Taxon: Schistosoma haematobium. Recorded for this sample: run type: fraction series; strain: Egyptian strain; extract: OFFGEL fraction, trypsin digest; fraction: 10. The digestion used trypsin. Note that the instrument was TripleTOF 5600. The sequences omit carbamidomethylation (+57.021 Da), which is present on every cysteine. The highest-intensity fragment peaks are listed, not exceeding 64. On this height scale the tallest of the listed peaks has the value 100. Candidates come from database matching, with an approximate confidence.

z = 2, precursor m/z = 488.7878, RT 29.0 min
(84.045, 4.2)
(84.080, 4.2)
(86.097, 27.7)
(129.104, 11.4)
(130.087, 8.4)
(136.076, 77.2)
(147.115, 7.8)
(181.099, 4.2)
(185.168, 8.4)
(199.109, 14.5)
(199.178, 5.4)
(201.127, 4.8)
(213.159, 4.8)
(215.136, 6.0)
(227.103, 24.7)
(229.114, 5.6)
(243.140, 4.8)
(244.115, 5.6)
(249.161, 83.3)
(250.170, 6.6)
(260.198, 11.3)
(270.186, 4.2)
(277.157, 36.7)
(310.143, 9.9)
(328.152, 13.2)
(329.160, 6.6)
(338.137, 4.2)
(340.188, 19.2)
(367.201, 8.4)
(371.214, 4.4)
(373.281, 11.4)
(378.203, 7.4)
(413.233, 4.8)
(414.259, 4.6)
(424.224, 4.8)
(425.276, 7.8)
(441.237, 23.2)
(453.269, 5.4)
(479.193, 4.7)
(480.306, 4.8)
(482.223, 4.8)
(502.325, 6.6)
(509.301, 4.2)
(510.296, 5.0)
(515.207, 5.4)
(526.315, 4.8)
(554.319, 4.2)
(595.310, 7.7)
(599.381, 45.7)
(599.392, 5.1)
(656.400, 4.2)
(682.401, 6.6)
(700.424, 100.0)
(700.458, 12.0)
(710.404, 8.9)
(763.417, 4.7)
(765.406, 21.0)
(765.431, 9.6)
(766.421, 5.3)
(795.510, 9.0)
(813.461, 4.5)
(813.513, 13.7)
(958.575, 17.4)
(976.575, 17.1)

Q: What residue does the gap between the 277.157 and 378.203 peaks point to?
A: A difference of 101.046 is observed; it matches threonine (T), residue mass 101.048.

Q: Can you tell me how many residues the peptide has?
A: It has 8 residues.

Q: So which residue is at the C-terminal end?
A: K, lysine.

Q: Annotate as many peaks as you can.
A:
m/z 147.115: y_1 +K
m/z 260.198: y_2 +I
m/z 373.281: y_3 +I
m/z 502.325: y_4 +E
m/z 599.381: y_5 +P
m/z 700.424: y_6 +T
m/z 813.513: y_7 +L
m/z 277.157: b_2 +YL
m/z 378.203: b_3 +T
m/z 129.104: y_1-H2O
m/z 130.087: y_1-NH3
m/z 795.510: y_7-H2O
m/z 249.161: a_2
m/z 976.575: parent
m/z 181.099: TP-H2O internal
m/z 199.109: TP internal
m/z 227.103: PE internal
m/z 310.143: TPE-H2O internal
m/z 328.152: TPE internal
m/z 340.188: PEI internal
m/z 441.237: LTPE internal
m/z 84.045: imm. E-H2O
m/z 86.097: imm. L/I
m/z 136.076: imm. Y

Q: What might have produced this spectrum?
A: YLTPEIIK - confident

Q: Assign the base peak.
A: The ion observed at m/z 700.424 is y_6. It represents the last 6 residues (TPEIIK), charge 1+.